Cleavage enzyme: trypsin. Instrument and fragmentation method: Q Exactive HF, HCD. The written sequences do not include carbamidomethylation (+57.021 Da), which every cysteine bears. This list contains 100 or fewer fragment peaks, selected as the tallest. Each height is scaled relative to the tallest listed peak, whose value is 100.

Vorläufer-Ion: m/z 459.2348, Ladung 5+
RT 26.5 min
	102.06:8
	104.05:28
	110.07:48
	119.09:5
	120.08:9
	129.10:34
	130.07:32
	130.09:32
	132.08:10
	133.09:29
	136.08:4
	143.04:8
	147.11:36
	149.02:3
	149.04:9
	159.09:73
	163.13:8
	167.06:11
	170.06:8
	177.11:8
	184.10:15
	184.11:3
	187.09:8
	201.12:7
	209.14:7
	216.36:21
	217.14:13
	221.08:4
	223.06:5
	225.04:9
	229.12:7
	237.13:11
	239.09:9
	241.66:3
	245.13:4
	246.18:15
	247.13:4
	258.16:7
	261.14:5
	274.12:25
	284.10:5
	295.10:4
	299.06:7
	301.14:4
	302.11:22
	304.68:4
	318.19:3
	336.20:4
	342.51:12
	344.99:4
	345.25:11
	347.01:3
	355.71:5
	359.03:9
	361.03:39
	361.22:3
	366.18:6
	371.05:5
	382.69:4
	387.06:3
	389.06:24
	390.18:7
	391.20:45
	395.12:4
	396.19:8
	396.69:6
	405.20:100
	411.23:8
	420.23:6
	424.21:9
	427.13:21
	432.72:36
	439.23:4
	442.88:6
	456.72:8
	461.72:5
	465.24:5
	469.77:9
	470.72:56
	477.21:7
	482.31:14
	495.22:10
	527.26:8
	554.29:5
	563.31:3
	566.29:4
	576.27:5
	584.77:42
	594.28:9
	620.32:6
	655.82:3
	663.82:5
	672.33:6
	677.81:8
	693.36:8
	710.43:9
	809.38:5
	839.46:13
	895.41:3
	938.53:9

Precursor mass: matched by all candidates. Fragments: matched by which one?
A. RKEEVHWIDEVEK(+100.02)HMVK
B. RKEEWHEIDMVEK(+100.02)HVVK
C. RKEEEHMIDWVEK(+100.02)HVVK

Candidate C. How many b and y ions does each candidate match? 2 for A, 12 for B and 19 for C.

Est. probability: 0.99
Matched peaks:
imm(E): 102.06
imm(M): 104.05
imm(H): 110.07
y1-18: 129.10
y1-17: 130.09
y1: 147.11
imm(W): 159.09
int(ID-28): 201.12
int(HV-28): 209.14
int(MI-28): 217.14
int(ID): 229.12
int(HV): 237.13
y4^2: 241.66
int(MI): 245.13
y2: 246.18
int(DW-28): 274.12
int(DW): 302.11
int(HVV): 336.20
y3: 345.25
y5^2: 355.71
int(K(+100.02)H): 366.18
b9^3: 390.18
b6-18^2: 396.19
b6-17^2: 396.69
b6^2: 405.20
y6-18^2: 411.23
y6^2: 420.23
b7-18^2: 461.72
int(K(+100.02)HV): 465.24
y7^2: 469.77
b7^2: 470.72
int(EK(+100.02)H-18): 477.21
y4: 482.31
int(EK(+100.02)H): 495.22
b8^2: 527.26
y8-17^2: 554.29
b9^2: 584.77
int(VEK(+100.02)H): 594.28
y9^2: 620.32
b5: 672.33
b10^2: 677.81
b6: 809.38
y6: 839.46
y7: 938.53